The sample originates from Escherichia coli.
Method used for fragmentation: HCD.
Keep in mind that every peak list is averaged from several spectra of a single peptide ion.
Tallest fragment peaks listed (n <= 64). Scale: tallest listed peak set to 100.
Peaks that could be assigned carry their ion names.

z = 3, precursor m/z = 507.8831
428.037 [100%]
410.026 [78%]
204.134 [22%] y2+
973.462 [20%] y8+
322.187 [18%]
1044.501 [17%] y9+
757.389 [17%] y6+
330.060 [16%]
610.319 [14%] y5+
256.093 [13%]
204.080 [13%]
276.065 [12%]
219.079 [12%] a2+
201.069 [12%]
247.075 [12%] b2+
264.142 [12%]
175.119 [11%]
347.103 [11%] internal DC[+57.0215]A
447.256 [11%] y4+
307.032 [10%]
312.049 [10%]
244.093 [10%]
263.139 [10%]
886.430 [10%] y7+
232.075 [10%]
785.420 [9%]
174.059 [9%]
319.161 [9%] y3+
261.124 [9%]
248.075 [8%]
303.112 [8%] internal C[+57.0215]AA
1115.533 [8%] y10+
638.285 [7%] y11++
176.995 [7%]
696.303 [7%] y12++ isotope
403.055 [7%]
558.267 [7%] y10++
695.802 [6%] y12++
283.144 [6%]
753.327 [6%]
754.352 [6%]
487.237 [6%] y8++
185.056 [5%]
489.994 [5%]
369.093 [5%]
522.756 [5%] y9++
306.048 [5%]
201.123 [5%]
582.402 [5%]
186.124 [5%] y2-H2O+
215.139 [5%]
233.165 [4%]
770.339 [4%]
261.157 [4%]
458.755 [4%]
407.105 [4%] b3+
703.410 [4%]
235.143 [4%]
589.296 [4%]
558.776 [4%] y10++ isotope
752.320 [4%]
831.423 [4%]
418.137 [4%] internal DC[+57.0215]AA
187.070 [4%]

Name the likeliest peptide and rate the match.
MDC[+57.0215]AASEFYKDGK
Match confidence: very high, 99%

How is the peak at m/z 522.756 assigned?
The signal at m/z 522.756 is annotated y9++: the last 9 residues (ASEFYKDGK), charge 2+.

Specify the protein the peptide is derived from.
Enolase (eno, P0A6P9), residues 245 to 257.

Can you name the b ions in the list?
b2 and b3.